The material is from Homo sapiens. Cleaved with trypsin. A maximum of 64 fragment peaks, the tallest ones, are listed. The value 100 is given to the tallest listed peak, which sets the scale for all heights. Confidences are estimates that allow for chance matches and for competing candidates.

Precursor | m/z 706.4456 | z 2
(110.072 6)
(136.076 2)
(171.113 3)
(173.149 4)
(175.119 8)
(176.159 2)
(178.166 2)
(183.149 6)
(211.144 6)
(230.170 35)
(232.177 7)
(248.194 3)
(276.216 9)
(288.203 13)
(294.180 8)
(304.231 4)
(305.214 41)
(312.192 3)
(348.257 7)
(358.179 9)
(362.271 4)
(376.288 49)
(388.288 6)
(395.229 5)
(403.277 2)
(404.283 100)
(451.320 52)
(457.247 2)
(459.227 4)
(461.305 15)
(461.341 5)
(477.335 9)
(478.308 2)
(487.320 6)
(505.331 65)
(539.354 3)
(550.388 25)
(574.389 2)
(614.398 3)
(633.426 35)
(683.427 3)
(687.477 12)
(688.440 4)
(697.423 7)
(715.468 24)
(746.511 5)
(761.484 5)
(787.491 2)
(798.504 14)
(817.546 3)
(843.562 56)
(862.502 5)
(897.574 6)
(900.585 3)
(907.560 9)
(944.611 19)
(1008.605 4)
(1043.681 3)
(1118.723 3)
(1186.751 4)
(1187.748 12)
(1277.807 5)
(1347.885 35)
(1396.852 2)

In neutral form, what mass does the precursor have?
Multiplying (m/z − 1.00728) by 2 gives a neutral mass of 1410.877 Da.

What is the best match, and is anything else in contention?
[TMTpro]-VTPLM[Oxidation]VK[TMTpro]
Conf.: very high

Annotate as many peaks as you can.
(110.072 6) ?
(136.076 2) ?
(171.113 3) ?
(173.149 4) ?
(175.119 8) ?
(176.159 2) ?
(178.166 2) ?
(183.149 6) internal PL-CO
(211.144 6) internal PL
(230.170 35) ?
(232.177 7) ?
(248.194 3) ?
(276.216 9) ?
(288.203 13) ?
(294.180 8) internal TPL-H2O
(304.231 4) ?
(305.214 41) intact tag
(312.192 3) internal TPL
(348.257 7) ?
(358.179 9) internal PLM[Oxidation]
(362.271 4) ?
(376.288 49) a1
(388.288 6) ?
(395.229 5) ?
(403.277 2) ?
(404.283 100) b1
(451.320 52) y1
(457.247 2) internal PLM[Oxidation]V
(459.227 4) internal TPLM[Oxidation]
(461.305 15) ?
(461.341 5) ?
(477.335 9) a2
(478.308 2) ?
(487.320 6) b2-H2O
(505.331 65) b2
(539.354 3) ?
(550.388 25) y2
(574.389 2) a3
(614.398 3) ?
(633.426 35) y3-CH4SO
(683.427 3) ?
(687.477 12) a4
(688.440 4) ?
(697.423 7) y3
(715.468 24) b4
(746.511 5) y4-CH4SO
(761.484 5) ?
(787.491 2) ?
(798.504 14) b5-CH4SO
(817.546 3) ?
(843.562 56) y5-CH4SO
(862.502 5) b5
(897.574 6) b6-CH4SO
(900.585 3) ?
(907.560 9) y5
(944.611 19) y6-CH4SO
(1008.605 4) y6
(1043.681 3) ?
(1118.723 3) ?
(1186.751 4) ?
(1187.748 12) ?
(1277.807 5) ?
(1347.885 35) ?
(1396.852 2) ?

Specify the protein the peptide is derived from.
Selenide, water dikinase 2 (SEPHS2, Q99611), residues 191 to 197.